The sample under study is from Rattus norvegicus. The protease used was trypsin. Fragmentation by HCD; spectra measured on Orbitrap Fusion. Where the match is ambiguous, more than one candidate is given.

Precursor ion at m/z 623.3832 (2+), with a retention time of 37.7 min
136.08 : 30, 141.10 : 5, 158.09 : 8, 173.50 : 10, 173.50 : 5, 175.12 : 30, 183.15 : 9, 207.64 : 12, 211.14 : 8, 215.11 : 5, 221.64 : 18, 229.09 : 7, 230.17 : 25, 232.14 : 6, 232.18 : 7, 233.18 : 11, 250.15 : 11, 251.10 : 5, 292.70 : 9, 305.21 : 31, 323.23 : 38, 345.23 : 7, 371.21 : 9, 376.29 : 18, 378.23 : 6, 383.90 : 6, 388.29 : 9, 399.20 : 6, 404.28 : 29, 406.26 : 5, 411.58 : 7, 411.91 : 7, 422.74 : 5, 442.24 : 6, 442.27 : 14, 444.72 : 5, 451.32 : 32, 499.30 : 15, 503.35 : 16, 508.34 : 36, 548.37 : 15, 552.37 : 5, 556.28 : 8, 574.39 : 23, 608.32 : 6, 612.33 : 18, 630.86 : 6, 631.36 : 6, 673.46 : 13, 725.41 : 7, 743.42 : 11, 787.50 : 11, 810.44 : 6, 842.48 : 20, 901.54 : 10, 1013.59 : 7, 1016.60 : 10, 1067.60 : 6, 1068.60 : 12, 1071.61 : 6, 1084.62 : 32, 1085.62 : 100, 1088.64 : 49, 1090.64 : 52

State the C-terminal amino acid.
Residue: arginine (R).

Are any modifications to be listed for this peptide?
The answer is yes: a TMTpro tag on the N-terminus.

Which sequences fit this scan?
(+304.21)-VVAVNNIGR
Estimated probability: 99%

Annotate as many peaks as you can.
158.09 is y1-NH3, 175.12 is y1, 215.11 is y2-NH3, 232.14 is y2, 305.21 is cleaved tag, 345.23 is y3, 376.29 is a1, 399.20 is int(AVNN), 404.28 is b1, 442.24 is y4-NH3, 503.35 is b2, 556.28 is y5-NH3, 574.39 is b3, 673.46 is b4, 743.42 is y7, 787.50 is b5, 842.48 is y8, 901.54 is b6

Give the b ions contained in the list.
b1, b2, b3, b4, b5 and b6.

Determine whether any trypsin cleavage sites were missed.
Missed sites: 0.

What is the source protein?
protein-tyrosine-phosphatase (Ptprd, A0ABK0LD14), residues 396 to 404.

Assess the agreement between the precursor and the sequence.
m/z calculated: 623.3836. Resulting error: -0.6 ppm.